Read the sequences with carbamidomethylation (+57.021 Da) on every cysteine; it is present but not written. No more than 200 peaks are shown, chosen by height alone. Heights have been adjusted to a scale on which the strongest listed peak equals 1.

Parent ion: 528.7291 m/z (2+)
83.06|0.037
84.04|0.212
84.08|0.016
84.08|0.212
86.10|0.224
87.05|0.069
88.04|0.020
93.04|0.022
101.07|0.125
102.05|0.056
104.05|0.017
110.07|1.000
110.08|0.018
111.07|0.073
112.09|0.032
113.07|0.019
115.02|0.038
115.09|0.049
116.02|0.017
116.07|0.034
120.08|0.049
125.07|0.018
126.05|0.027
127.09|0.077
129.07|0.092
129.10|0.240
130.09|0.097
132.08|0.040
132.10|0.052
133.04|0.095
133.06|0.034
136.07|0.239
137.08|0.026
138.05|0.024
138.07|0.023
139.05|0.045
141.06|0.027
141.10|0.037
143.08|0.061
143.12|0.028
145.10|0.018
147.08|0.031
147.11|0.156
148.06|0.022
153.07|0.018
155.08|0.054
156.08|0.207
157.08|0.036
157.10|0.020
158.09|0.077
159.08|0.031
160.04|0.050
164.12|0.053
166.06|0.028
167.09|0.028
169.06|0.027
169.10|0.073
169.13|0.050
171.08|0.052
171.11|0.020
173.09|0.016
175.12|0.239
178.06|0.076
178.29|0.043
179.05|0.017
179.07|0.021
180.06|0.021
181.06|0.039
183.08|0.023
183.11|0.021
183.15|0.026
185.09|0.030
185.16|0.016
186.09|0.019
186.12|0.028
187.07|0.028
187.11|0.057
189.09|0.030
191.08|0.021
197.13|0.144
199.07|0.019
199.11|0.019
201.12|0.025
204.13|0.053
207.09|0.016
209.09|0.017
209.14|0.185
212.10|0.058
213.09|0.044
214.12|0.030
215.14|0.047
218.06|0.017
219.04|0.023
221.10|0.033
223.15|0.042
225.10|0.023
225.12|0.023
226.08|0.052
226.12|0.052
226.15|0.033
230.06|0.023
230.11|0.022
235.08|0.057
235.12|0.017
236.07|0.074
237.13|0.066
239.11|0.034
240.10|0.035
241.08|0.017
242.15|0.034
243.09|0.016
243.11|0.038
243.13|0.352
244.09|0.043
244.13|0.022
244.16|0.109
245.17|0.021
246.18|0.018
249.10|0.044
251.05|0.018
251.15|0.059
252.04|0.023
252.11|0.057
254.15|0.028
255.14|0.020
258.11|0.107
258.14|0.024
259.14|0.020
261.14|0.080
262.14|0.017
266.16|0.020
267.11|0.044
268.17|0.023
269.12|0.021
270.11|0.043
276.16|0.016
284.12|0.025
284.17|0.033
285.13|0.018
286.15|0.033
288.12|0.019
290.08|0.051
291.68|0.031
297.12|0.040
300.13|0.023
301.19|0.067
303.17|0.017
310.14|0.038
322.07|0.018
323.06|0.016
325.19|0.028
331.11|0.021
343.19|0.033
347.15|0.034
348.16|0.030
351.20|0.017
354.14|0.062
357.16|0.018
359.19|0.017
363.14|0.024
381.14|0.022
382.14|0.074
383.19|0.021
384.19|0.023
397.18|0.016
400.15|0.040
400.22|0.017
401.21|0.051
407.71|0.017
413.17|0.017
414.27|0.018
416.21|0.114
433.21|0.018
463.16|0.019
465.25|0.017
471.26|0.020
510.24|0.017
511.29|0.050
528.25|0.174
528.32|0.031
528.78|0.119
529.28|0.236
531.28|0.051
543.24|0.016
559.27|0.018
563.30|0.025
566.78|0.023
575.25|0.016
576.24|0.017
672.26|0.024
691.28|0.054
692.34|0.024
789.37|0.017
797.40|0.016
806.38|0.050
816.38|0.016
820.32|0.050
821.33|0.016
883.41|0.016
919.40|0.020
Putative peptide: HVEGPSCDR
Estimated probability: 0.40
Not ruled out: other (0.60)
Interpreted peaks:
- 84.04: immonium E-H2O
- 88.04: immonium D
- 102.05: immonium E
- 110.07: immonium H
- 111.07: immonium H 13C
- 112.09: immonium R-NH3
- 133.04: immonium C(cam)
- 158.09: y1-NH3
- 175.12: y1
- 209.14: a2
- 212.10: b4^2
- 237.13: b2
- 284.12: EGP internal
- 348.16: b3-H2O
- 383.19: VEGP internal
- 691.28: y6
- 820.32: y7
- 821.33: y7 13C

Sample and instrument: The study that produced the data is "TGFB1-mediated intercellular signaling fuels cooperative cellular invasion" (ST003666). The sample was prepared from Homo sapiens. Experimental condition: material: conditioned medium; strain: follower subpopulation. The sample was digested using trypsin. Spectra from Thermo Orbitrap Fusion Lumos Tribrid, fragmentation method HCD.